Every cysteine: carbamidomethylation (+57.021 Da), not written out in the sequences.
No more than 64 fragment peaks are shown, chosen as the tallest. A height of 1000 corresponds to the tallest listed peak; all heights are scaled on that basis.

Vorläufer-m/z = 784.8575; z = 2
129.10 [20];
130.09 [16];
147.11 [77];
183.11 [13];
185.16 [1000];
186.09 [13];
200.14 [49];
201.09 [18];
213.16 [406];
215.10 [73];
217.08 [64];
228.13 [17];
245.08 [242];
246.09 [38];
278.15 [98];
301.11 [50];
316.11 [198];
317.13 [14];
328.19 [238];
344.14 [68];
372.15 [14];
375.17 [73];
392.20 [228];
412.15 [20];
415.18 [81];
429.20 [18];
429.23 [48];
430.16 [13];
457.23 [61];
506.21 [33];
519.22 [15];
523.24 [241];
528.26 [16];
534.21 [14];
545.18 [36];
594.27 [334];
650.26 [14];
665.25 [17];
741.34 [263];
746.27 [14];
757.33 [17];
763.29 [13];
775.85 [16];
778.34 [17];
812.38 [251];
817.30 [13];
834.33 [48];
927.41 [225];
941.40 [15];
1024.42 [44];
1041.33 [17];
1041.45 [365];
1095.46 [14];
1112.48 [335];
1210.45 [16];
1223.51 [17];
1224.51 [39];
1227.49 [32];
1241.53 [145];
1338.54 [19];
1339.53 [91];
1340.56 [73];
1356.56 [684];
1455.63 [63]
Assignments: 129.10 y1-H2O; 130.09 y1-NH3; 147.11 y1; 185.16 a2; 186.09 internal AN; 201.09 internal EA; 213.16 b2; 215.10 internal VD; 217.08 internal DE-CO; 245.08 internal DE; 246.09 internal MN; 278.15 y2; 301.11 internal AND; 316.11 internal DEA; 317.13 internal AMN; 328.19 b3; 344.14 internal VDE; 372.15 internal ANDA; 375.17 y3-NH3; 392.20 y3; 415.18 internal VDEA; 429.23 a4; 430.16 internal DEAN; 457.23 b4; 506.21 y4-NH3; 523.24 y4; 528.26 b5; 594.27 y5; 741.34 y6; 757.33 b7; 775.85 parent-H2O++; 812.38 y7; 927.41 y8; 1024.42 y9-NH3; 1041.45 y9; 1095.46 y10-NH3; 1112.48 y10; 1223.51 y11-H2O; 1241.53 y11; 1338.54 y12-H2O; 1339.53 y12-NH3; 1356.56 y12; 1455.63 y13
Interpretation: IVDEANDAFAMNMK, 99%
Mods: none; Calculated monoisotopic mass: 1567.7011 Da; Precursor error: -0.4 ppm; Explained intensity: 93%; Backbone bonds with an ion: 13 of 13; Protein match: Heme oxygenase 1 (pbsA1, P72849); Species: Synechocystis sp.; Neutral mass: 1567.700 Da

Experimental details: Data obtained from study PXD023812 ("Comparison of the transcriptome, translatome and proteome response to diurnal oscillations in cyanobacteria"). Species of origin: Synechocystis sp. PCC 6803 substr. GT-I. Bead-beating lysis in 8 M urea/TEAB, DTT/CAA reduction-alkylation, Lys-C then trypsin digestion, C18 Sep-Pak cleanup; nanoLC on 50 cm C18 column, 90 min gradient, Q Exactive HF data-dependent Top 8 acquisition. Protein cleavage by trypsin. Fragmentation: HCD; instrument: Q Exactive HF.